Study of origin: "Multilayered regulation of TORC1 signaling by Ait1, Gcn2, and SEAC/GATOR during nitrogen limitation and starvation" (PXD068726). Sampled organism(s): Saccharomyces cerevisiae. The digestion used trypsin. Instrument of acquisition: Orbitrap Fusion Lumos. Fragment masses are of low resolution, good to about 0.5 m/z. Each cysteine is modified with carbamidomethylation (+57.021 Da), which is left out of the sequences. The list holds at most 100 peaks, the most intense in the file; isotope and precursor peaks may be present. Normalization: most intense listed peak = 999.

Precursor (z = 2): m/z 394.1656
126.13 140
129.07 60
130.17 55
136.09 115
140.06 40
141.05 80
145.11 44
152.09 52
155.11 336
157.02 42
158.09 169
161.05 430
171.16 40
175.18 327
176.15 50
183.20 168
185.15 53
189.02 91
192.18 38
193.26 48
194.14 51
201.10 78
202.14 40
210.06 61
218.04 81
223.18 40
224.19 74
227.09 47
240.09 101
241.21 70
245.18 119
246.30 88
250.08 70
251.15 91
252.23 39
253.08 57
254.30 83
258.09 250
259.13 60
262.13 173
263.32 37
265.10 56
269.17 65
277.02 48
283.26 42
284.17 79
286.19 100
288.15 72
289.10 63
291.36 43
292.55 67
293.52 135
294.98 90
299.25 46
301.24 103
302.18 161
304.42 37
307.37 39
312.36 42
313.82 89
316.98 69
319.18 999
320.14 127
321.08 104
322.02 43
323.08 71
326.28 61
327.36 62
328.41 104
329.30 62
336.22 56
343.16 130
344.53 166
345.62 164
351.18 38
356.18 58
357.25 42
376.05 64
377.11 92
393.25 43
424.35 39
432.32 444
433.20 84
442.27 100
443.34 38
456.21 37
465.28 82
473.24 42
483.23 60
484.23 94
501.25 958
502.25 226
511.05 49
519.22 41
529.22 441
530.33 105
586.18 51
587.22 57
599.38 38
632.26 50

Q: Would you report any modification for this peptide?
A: Yes: phosphorylation on S3.

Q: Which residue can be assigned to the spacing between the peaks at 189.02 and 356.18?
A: Spacing 167.16 -> serine (S) with phosphorylation, residue mass 167.00.

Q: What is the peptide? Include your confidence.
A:
1) GMS(ph)LGSR, 99%

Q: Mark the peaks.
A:
y1-NH3: 158.09
a2: 161.05
b2-H2O: 171.16
y1: 175.18
b2: 189.02
y2-NH3: 245.18
b3-H3PO4: 258.09
y2: 262.13
y3-H2O: 301.24
y3-NH3: 302.18
y3: 319.18
b3: 356.18
y4: 432.32
y4 M+1: 433.20
y5-H3PO4: 501.25
y5-H3PO4 M+1: 502.25
y5: 599.38
y6-H3PO4: 632.26

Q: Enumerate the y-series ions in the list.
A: y1, y2, y3, y4 and y5.

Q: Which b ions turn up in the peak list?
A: b2 and b3.

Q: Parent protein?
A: Protein YSC84 (YSC84, P32793), residues 272 to 278.